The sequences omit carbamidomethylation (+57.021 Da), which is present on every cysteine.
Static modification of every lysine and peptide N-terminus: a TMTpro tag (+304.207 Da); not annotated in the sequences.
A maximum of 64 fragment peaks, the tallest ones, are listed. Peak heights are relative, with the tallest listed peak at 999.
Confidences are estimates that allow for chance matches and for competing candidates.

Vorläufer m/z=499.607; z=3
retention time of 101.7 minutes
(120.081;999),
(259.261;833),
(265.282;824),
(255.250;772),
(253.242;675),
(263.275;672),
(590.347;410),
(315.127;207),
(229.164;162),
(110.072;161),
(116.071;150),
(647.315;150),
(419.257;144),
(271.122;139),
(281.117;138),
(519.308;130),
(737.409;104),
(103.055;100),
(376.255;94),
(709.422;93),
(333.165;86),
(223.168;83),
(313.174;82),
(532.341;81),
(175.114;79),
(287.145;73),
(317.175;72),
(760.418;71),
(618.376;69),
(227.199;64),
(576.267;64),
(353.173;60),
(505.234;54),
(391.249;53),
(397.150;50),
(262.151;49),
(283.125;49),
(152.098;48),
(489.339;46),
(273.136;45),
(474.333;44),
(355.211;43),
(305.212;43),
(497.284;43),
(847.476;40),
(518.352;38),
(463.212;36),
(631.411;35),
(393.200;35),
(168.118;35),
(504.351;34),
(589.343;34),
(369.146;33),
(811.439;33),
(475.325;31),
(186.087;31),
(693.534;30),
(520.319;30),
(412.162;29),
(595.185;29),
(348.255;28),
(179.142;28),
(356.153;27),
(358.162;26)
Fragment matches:
262.151  y2 +SR
505.234  y4 +NE
576.267  y5 +A
647.315  y6 +A
376.255  b1 +A
475.325  b2 +V
590.347  b3 +D
737.409  b4 +F
348.255  a1
709.422  a4
120.081  F immonium
305.212  cleaved tag
Best match: AVDFLAANESR
Est. probability: 99%
Lower-ranked matches: none close
Modifications: only the fixed ones
Chemical formula: C59[13C]7H106N16[15N]2O21
Calculated mass: 1495.7955 Da
Matched intensity: 23%
Bond coverage: 8 of 10

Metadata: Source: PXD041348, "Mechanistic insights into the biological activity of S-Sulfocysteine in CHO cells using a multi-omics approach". The sample was taken from Cricetulus griseus. The proteins were cleaved with trypsin. MS used: timsTOF Pro.